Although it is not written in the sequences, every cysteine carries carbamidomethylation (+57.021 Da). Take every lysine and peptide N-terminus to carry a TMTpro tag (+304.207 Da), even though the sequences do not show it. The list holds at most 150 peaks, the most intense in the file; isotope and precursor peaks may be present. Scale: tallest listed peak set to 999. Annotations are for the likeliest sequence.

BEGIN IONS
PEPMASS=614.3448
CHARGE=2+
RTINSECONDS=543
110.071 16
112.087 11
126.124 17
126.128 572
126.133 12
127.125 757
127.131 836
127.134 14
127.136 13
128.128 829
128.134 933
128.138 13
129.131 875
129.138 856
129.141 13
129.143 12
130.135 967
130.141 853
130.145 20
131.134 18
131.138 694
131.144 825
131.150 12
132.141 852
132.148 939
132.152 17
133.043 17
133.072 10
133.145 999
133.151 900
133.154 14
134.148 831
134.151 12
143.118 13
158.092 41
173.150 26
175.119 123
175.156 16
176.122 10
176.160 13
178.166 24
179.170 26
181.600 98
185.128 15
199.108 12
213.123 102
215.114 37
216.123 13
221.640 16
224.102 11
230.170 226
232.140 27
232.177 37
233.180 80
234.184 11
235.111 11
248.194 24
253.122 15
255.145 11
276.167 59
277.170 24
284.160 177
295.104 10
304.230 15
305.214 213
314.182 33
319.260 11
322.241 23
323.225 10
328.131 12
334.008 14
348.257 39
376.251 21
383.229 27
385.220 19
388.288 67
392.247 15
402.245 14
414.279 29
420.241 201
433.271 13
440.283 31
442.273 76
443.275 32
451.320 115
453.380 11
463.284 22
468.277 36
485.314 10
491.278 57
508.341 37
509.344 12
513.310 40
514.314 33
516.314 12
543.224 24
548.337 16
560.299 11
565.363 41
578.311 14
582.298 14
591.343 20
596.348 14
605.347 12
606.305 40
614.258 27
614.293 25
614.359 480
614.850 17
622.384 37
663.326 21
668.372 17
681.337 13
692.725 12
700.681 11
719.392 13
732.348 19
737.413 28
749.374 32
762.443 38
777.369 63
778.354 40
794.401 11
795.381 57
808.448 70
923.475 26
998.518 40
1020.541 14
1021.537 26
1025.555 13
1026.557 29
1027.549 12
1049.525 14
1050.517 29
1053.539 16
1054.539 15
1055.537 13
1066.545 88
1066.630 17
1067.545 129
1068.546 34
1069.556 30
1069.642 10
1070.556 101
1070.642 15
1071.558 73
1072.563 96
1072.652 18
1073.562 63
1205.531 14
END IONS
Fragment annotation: 451.32 y1, 508.34 y2, 565.36 y3, 622.38 y4, 737.41 y5, 808.45 y6, 420.24 b1, 491.28 b2, 606.31 b3, 663.33 b4, 777.37 b6, 548.34 y3-NH3, 392.25 a1, 463.28 a2, 578.31 a3, 749.37 a6, 305.21 whole tag, 126.12 reporter, 126.13 reporter, 126.13 reporter, 127.13 reporter, 127.13 reporter, 127.13 reporter, 127.14 reporter, 128.13 reporter, 128.13 reporter, 128.14 reporter, 129.13 reporter, 129.14 reporter, 129.14 reporter, 129.14 reporter, 130.14 reporter, 130.14 reporter, 130.15 reporter, 131.13 reporter, 131.14 reporter, 131.14 reporter, 131.15 reporter, 132.14 reporter, 132.15 reporter, 132.15 reporter, 133.15 reporter, 133.15 reporter, 133.15 reporter, 134.15 reporter, 134.15 reporter, 509.34 y2 M+1
First choice: S(+27.99)ADGGGK
Conf.: 40%
Other candidates: S(+27.99)DAGGGK - 35%
The order of two neighbouring residues is in doubt.
Measured neutral mass: 1226.675 Da

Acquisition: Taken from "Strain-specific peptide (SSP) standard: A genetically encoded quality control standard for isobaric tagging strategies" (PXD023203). Taxon: Mus musculus. Recorded for this sample: material: liver; mixed channels: liver from 8 mouse strains (129S1/SvImJ, A/J, C57BL/6J, CAST/EiJ, NOD/ShiLtJ, NZO/HlLtJ, PWK/PhJ, WSB/EiJ). Protein cleavage by trypsin. Setup: Orbitrap Eclipse, HCD.